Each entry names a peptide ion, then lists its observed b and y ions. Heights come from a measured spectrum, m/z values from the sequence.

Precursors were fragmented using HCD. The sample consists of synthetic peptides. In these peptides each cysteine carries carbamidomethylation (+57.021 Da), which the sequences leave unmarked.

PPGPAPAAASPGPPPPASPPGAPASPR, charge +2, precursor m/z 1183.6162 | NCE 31
(175.119, 43) (y1)
(195.113, 96) (b2)
(252.134, 135) (b3)
(272.172, 126) (y2)
(349.187, 130) (b4)
(359.204, 58) (y3)
(420.224, 486) (b5)
(517.277, 111) (b6)
(527.294, 282) (y5)
(588.314, 168) (b7)
(598.331, 30) (y6)
(601.320, 41) (y13^2)
(649.846, 59) (y14^2)
(659.351, 162) (b8)
(698.373, 105) (y15^2)
(730.388, 337) (b9)
(752.405, 99) (y8)
(775.410, 126) (y17^2)
(817.420, 496) (b10)
(818.926, 53) (y18^2)
(849.458, 720) (y9)
(914.473, 95) (b11)
(936.490, 178) (y10)
(971.495, 191) (b12)
(974.008, 186) (y22^2)
(1007.527, 36) (y11)
(1058.053, 75) (y24^2)
(1068.547, 120) (b13)
(1086.563, 656) (y25^2)
(1104.580, 149) (y12)
(1135.090, 999) (y26^2)
(1165.600, 64) (b14)
(1201.632, 222) (y13)
(1298.685, 302) (y14)
(1395.738, 299) (y15)
(1430.743, 60) (b17)
(1452.759, 289) (y16)
(1517.775, 164) (b18)
(1549.812, 789) (y17)
(1636.844, 276) (y18)
(1707.881, 118) (y19)
(1778.918, 74) (y20)
(1849.956, 56) (y21)
(1947.008, 77) (y22)

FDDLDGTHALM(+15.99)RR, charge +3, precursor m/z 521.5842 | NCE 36
(175.119, 860) (y1)
(263.103, 508) (b2)
(378.130, 510) (b3)
(479.256, 999) (y8^2)
(536.769, 336) (y9^2)
(593.311, 419) (y10^2)
(650.825, 594) (y11^2)
(708.338, 548) (y12^2)

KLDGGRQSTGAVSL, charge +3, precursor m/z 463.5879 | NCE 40
(132.102, 990) (y1)
(219.134, 999) (y2)
(242.186, 55) (b2)
(357.213, 62) (b3)
(378.212, 13) (b7^2)
(421.728, 15) (b8^2)
(471.256, 14) (b5)
(472.251, 28) (b9^2)
(500.762, 235) (b10^2)
(536.281, 392) (b11^2)
(585.815, 39) (b12^2)
(627.357, 26) (b6)
(755.416, 13) (b7)
(842.448, 11) (b8)
(1000.517, 90) (b10)
(1071.554, 238) (b11)

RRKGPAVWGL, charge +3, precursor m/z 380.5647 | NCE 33
(132.102, 999) (y1)
(157.108, 13) (b2^2)
(189.123, 543) (y2)
(221.156, 11) (b3^2)
(249.667, 22) (b4^2)
(298.193, 42) (b5^2)
(313.210, 54) (b2)
(333.712, 537) (b6^2)
(383.246, 636) (b7^2)
(476.285, 369) (b8^2)
(498.326, 13) (b4)
(504.796, 935) (b9^2)
(595.379, 31) (b5)
(666.416, 149) (b6)
(765.484, 186) (b7)

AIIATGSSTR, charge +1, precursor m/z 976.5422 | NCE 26
(175.119, 999) (y1)
(185.128, 158) (b2)
(276.167, 166) (y2)
(369.250, 332) (b4)
(470.297, 195) (b5)
(507.252, 290) (y5)
(608.300, 198) (y6)
(614.351, 258) (b7)

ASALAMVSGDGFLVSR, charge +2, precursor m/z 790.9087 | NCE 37
(159.076, 84) (b2)
(175.119, 228) (y1)
(230.114, 248) (b3)
(262.151, 146) (y2)
(343.198, 249) (b4)
(361.219, 73) (y3)
(414.235, 154) (b5)
(474.303, 33) (y4)
(545.275, 29) (b6)
(621.372, 23) (y5)
(678.393, 977) (y6)
(755.390, 28) (y15^2)
(793.420, 86) (y7)
(850.442, 368) (y8)
(937.474, 999) (y9)
(1036.542, 597) (y10)
(1167.583, 552) (y11)
(1220.598, 31) (b13)
(1238.620, 471) (y12)
(1351.704, 20) (y13)

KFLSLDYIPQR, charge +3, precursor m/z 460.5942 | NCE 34
(175.119, 158) (y1)
(200.619, 143) (y3^2)
(257.161, 6) (y4^2)
(276.171, 10) (b2)
(303.178, 56) (y2)
(389.255, 25) (b3)
(400.230, 999) (y3)
(476.287, 31) (b4)
(513.314, 54) (y4)
(589.371, 32) (b5)
(676.378, 43) (y5)
(704.398, 163) (b6)
(791.405, 15) (y6)
(867.461, 117) (b7)

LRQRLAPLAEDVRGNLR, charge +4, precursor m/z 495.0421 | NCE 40
(175.119, 191) (y1)
(270.192, 19) (b2)
(277.680, 50) (b4^2)
(288.203, 28) (y2)
(308.188, 18) (y5^2)
(334.222, 8) (b5^2)
(357.722, 999) (y6^2)
(369.740, 36) (b6^2)
(398.251, 8) (b3)
(402.246, 9) (y3)
(413.898, 9) (y11^3)
(415.236, 18) (y7^2)
(418.267, 14) (b7^2)
(459.267, 105) (y4)
(474.809, 43) (b8^2)
(479.757, 6) (y8^2)
(506.967, 5) (b13^3)
(510.327, 45) (b9^2)
(515.275, 42) (y9^2)
(527.306, 15) (y14^3)
(554.352, 9) (b4)
(563.988, 26) (b15^3)
(569.992, 18) (y15^3)
(571.817, 40) (y10^2)
(574.849, 52) (b10^2)
(620.344, 79) (y11^2)
(632.362, 295) (b11^2)
(655.862, 13) (y12^2)
(681.896, 3) (b12^2)
(712.404, 7) (y13^2)

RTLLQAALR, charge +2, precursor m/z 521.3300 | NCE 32
(175.119, 999) (y1)
(258.156, 33) (b2)
(288.203, 38) (y2)
(306.695, 90) (b5^2)
(342.214, 261) (b6^2)
(359.240, 38) (y3)
(371.240, 38) (b3)
(377.732, 79) (b7^2)
(430.277, 60) (y4)
(434.274, 17) (b8^2)
(484.324, 80) (b4)
(558.336, 115) (y5)
(612.383, 161) (b5)
(671.420, 144) (y6)
(683.420, 208) (b6)
(754.457, 412) (b7)
(784.504, 206) (y7)
(867.541, 411) (b8)
(885.552, 426) (y8)

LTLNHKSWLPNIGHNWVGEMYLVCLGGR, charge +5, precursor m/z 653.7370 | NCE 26
(175.119, 65) (y1)
(201.627, 20) (y4^2)
(215.139, 52) (b2)
(232.140, 36) (y2)
(281.642, 190) (y5^2)
(289.162, 351) (y3)
(290.166, 47) (b5^2)
(331.176, 182) (y6^2)
(387.718, 42) (y7^2)
(402.246, 349) (y4)
(547.311, 81) (b9^2)
(562.277, 999) (y5)
(575.978, 27) (b15^3)
(638.004, 25) (b16^3)
(661.345, 521) (y6)
(671.027, 39) (b17^3)
(677.336, 26) (y12^2)
(690.034, 35) (b18^3)
(733.048, 582) (b19^3)
(774.429, 155) (y7)
(776.728, 220) (b20^3)
(831.083, 66) (b21^3)
(937.492, 40) (y8)
(1006.037, 61) (b17^2)
(1093.615, 32) (b9)
(1099.069, 217) (b19^2)
(1164.589, 271) (b20^2)
(1246.121, 100) (b21^2)